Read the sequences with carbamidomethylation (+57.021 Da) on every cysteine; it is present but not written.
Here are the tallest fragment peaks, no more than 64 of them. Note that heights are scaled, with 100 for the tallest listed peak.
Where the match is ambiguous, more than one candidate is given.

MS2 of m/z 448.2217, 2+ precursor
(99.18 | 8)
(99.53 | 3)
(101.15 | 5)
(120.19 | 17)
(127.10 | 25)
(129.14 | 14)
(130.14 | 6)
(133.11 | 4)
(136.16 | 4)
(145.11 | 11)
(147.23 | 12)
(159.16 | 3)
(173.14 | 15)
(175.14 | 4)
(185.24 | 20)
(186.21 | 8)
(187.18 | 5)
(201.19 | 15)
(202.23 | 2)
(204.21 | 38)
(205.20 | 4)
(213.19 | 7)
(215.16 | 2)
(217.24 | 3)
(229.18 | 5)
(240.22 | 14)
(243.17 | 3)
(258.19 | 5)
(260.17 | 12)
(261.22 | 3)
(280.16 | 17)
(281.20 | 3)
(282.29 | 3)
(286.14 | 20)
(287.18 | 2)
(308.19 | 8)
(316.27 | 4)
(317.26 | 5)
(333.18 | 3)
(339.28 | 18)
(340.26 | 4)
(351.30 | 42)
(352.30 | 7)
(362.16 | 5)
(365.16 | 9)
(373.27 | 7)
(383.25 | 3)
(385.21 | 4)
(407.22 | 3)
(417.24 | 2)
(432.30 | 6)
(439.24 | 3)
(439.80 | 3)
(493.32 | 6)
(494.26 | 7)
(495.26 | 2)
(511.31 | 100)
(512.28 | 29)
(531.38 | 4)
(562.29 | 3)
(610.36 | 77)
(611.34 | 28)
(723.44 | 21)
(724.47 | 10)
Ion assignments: 147.23 (y1 +K) | 204.21 (y2 +G) | 351.30 (y3 +F) | 511.31 (y4 +C) | 610.36 (y5 +V) | 723.44 (y6 +L) | 173.14 (b2 +GD) | 286.14 (b3 +L) | 385.21 (b4 +V) | 129.14 (y1-H2O) | 493.32 (y4-H2O) | 494.26 (y4-NH3) | 145.11 (a2) | 258.19 (a3) | 120.19 (immonium F) | 352.30 (y3 13C) | 495.26 (y4-NH3 13C) | 512.28 (y4 13C) | 611.34 (y5 13C) | 724.47 (y6 13C)
Shortlist:
1. GDLVCFGK, 99%
PTMs: only the fixed ones
Elemental formula: C39H62N10O12S
Precursor mass error: +2.1 ppm
Matched intensity: 62%
Bond coverage: 6 of 7
Protein: Aminotransferase class-III (Nmar_0148, A9A1S7)
Residues: 253-260
Protein's organism: Nitrosopumilus maritimus
Precursor neutral mass: 894.429 Da
Order not fixed by the main ion series: G1-D2

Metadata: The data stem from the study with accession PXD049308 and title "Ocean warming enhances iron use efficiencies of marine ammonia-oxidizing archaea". This one is from Nitrosopumilus maritimus SCM1. The sample: strain: SCM1; material: whole cells; medium: trace metal clean medium with 1 mM ammonia. Protease: trypsin. Acquisition instrument: Orbitrap Fusion. MS2 resolution: low (0.5 m/z tolerance).